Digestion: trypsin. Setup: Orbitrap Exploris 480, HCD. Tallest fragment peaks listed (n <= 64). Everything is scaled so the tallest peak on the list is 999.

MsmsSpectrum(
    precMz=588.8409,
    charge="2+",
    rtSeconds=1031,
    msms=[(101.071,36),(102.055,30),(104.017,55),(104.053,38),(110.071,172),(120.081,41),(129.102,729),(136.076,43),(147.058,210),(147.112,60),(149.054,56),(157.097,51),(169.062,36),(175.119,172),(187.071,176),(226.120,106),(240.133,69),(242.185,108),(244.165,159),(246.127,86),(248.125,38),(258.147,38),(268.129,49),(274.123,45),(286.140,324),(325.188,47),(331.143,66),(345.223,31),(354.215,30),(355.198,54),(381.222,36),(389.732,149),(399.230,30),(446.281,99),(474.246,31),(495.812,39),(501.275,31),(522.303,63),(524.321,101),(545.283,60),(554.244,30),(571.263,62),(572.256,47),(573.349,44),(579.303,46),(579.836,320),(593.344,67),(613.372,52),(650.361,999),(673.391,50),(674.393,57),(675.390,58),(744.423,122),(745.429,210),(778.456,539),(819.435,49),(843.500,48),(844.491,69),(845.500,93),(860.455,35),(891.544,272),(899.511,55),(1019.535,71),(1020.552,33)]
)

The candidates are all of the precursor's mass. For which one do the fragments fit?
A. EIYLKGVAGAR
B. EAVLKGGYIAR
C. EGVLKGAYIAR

It is C, EGVLKGAYIAR.

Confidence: 99%
Peak labels: 175.119 (y1) | 522.303 (y4) | 593.344 (y5) | 650.361 (y6) | 778.456 (y7) | 389.732 (y7²⁺) | 891.544 (y8) | 446.281 (y8²⁺) | 495.812 (y9²⁺) | 524.321 (y10²⁺) | 187.071 (b2) | 286.140 (b3) | 399.230 (b4) | 381.222 (y7-NH3²⁺) | 169.062 (b2-H2O) | 268.129 (b3-H2O) | 102.055 (a1) | 258.147 (a3) | 579.836 (prec-H2O²⁺) | 129.102 (int GV-CO) | 157.097 (int GV) | 242.185 (int LK) | 136.076 (Imm-Y)